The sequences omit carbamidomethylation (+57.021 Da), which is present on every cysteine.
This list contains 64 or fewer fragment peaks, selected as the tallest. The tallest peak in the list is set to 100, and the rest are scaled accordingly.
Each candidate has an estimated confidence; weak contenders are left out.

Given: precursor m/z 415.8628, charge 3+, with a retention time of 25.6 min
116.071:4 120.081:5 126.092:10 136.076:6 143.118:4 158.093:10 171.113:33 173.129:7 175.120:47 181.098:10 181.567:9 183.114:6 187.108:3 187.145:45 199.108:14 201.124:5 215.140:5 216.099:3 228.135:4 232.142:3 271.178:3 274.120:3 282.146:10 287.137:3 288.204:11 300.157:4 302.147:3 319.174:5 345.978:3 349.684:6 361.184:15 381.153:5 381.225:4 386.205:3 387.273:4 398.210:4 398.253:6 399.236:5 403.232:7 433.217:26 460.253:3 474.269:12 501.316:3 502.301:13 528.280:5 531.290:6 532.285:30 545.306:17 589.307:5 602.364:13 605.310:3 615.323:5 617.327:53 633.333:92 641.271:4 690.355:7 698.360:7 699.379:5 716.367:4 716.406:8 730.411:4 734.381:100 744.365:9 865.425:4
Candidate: NEHPYMLADR
Confidence: high
Mods: none | Molecular formula: C53H80N16O17S | Theoretical neutral mass: 1244.5608 Da | Source protein: Ribosome biogenesis protein BMS1 (BMS1, Q08965) | Neutral mass: 1244.567 Da
Peak assignments:
y1: 175.120
y3: 361.184
y3^2: 181.098
y4: 474.269
y5: 605.310
y7: 865.425
y7^2: 433.217
b3: 381.153
b5: 641.271
y1-17: 158.093
a2: 216.099
imm Y: 136.076

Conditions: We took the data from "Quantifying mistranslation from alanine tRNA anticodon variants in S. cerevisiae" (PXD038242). In terms of species, the sample is from Saccharomyces cerevisiae. Sample conditions: material: cells; medium: medium lacking leucine and uracil. Peptides were generated by digestion with trypsin. Instrument: Orbitrap Eclipse (fragmentation by HCD).